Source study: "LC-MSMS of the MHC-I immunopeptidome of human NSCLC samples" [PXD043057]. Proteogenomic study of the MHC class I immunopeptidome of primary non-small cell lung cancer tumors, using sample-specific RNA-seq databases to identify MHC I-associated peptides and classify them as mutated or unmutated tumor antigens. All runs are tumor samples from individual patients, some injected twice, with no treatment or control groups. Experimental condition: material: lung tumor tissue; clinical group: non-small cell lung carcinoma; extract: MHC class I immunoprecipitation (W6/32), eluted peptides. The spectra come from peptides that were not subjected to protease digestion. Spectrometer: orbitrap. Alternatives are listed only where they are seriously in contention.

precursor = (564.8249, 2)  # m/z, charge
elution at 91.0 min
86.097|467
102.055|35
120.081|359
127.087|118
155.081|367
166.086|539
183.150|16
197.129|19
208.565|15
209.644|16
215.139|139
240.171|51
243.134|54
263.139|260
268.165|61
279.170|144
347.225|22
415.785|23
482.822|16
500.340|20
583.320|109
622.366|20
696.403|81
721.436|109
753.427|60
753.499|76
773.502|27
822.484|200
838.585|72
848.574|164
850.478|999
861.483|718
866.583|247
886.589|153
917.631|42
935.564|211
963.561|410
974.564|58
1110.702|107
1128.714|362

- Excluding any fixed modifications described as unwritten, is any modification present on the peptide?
  The answer is no.

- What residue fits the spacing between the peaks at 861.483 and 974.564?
  Between the peaks lies a gap of 113.081, matching leucine or isoleucine (L/I), for which the residue mass is 113.084.

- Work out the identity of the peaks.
  166.086 y1
279.170 y2
861.483 y7
974.564 y8
155.081 b2
268.165 b3
622.366 b6
721.436 b7
850.478 b8
963.561 b9
127.087 a2
240.171 a3
822.484 a8
935.564 a9
215.139 EL-CO internal
243.134 EL internal
583.320 PRTVE internal
696.403 PRTVEL internal
86.097 immonium L/I
102.055 immonium E
120.081 immonium F

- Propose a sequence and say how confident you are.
    GPLPRTVELF | 0.99

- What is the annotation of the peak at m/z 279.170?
  The peak at m/z 279.170 comes from y2, that is, the last 2 residues (LF), charge 1+.

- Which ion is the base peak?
  What appears at m/z 850.478 is b8, namely the first 8 residues (GPLPRTVE), charge 1+.

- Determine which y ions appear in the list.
  y1, y2, y7 and y8.